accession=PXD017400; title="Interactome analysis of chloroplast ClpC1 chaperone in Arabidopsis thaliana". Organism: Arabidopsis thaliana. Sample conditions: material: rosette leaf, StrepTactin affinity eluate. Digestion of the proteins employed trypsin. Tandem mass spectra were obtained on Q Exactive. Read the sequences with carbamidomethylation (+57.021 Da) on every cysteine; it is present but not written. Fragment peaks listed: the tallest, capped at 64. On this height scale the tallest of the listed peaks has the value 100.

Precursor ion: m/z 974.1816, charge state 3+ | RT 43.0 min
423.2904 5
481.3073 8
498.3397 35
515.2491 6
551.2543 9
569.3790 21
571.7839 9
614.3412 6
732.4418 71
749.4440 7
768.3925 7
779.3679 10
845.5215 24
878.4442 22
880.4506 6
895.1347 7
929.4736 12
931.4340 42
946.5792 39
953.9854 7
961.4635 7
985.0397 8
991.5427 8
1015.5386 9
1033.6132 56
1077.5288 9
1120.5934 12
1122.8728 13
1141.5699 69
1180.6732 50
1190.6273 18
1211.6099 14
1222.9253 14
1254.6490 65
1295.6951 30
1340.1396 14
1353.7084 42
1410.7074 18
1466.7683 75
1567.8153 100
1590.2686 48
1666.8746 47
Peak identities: y_4+ (498.3397) | y_5+ (569.3790) | y_6+ (732.4418) | y_7+ (845.5215) | y_8+ (946.5792) | y_9+ (1033.6132) | y_10+ (1180.6732) | y_11+ (1295.6951) | y_13+ (1466.7683) | y_14+ (1567.8153) | y_15+ (1666.8746) | b_8+ (931.4340) | b_10+ (1141.5699) | b_11+ (1254.6490) | b_12+ (1353.7084) | y_4-NH3+ (481.3073)
Candidates: {"EADM(ox)VNRVPLIVTGNDFSTLYAPLIR": "firm, 98%"}
Mods: oxidation on M4; Chemical formula: C130H210N34O40S; Precursor error: +2.2 ppm; Bond coverage: 13 of 25; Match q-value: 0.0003; Neutral mass: 2919.523 Da; Order taken from the database: E1-V8, P9-L10, G14-N15, P23-R26